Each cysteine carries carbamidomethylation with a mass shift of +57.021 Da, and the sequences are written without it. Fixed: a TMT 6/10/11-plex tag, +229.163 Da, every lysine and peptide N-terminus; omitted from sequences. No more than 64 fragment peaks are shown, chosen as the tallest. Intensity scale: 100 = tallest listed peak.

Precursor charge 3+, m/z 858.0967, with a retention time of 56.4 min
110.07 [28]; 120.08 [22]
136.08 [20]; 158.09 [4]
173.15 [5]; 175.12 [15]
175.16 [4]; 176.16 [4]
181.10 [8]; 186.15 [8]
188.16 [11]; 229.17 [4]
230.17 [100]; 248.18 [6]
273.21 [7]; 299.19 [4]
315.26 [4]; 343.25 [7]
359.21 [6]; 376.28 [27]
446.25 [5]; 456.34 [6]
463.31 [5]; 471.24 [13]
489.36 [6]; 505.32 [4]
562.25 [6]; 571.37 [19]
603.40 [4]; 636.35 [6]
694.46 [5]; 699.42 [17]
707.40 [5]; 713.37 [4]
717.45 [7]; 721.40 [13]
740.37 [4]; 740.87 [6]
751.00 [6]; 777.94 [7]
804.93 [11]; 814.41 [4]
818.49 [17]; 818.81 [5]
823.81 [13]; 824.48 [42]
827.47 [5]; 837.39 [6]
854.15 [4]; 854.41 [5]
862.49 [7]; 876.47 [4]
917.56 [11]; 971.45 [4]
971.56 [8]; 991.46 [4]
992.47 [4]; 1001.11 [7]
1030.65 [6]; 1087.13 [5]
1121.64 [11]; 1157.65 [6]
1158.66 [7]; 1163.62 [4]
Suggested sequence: LLDQYQEFDSLHW[+31.9898]FQSVR - good, 90%
Modifications: dioxidation on W13 | Share of listed intensity explained: 41% | Backbone bonds with an ion: 8 of 17 | Protein match: WASH complex subunit 4 (Washc4, Q3UMB9) | Neutral mass: 2571.268 Da | Order not fixed by the main ion series: Q6-H12, F14-V17
Assigned peaks: 230.17 is whole tag; 110.07 is H immonium; 120.08 is F immonium; 136.08 is Y immonium; 571.37 is b3; 699.42 is b4; 175.12 is y1; 862.49 is b5; 343.25 is b1; 837.39 is y6-17; 636.35 is y5; 456.34 is b2; 854.41 is y6; 315.26 is a1; 158.09 is y1-17

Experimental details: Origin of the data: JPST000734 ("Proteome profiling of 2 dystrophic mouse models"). Derived from Mus musculus. Recorded for this sample: strain: C57BL/6 background; material: tibialis anterior muscle; health: mixed: healthy and Duchenne muscular dystrophy models; time: 16 weeks of age; multiplexed genotypes: wild type, mdx, mdx52 (3 mice each); fraction: IEF fraction 48. Proteolytic enzyme: trypsin. For these measurements the instrument was Q Exactive and fragmentation was done by HCD.